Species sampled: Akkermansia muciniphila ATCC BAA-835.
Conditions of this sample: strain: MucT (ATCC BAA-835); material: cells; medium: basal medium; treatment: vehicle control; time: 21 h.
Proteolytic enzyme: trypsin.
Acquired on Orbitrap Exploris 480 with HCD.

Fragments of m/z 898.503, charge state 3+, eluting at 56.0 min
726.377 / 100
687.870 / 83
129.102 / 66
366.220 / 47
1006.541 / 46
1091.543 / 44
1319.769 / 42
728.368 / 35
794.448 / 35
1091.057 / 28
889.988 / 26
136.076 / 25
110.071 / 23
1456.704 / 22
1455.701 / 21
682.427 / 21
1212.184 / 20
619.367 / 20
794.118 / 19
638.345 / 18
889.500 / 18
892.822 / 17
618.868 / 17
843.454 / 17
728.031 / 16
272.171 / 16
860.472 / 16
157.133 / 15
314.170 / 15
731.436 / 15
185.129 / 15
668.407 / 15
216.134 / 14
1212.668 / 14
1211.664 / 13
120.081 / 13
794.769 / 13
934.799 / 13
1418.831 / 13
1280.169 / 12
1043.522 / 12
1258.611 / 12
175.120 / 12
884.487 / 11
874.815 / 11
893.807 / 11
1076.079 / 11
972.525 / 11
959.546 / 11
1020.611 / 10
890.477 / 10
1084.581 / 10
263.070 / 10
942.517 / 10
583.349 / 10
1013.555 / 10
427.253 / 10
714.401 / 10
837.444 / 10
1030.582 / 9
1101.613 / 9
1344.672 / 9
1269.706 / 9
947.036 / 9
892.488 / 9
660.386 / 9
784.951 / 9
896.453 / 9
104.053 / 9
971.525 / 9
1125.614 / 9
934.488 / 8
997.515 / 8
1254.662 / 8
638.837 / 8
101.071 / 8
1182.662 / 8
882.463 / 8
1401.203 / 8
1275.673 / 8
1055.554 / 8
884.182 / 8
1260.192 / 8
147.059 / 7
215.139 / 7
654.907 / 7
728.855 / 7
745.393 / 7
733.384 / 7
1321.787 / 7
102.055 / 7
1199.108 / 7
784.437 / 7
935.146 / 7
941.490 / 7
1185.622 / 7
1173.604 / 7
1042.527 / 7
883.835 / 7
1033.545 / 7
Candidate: AIELVRPGALLADVC[Propionamide]AAVEGFVRPR
How sure: 90%
Mods: propionamide on C15 | Elemental formula: C120H201N35O33S | Theoretical neutral mass: 2692.4847 Da | Bond coverage: 16 of 24 | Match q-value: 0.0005 | Residues the ladder does not order: A1-I2, P7-L10, L11-A12, G20-R23
Fragment annotation: y12^2+ (687.870), y6^2+ (366.220), y19^2+ (1006.541), b13 (1319.769), y22^3+ iso1 (794.448), b6 (682.427), y22^3+ (794.118), y11^2+ (638.345), precursor-NH3^3+ (892.822), y7-NH3 (843.454), y2 (272.171), y7 (860.472), a2 (157.133), b3 (314.170), y6 (731.436), b2 (185.129), b23^2+ (1211.664), imm(F) (120.081), b14 (1418.831), y11-NH3 (1258.611), y1 (175.120), y20-NH3^2+ (1076.079), y8 (959.546), b10 (1020.611), y20^2+ (1084.581), y8-NH3 (942.517), y9-NH3 (1013.555), b4 (427.253), y6-NH3 (714.401), y15^2+ (837.444), y9 (1030.582), y10 (1101.613), precursor-H2O^3+ (892.488), b13^2+ (660.386), y21-NH3^2+ (1125.614), y11 (1275.673), b24^2+ (1260.192), y13^2+ (745.393), imm(E) (102.055)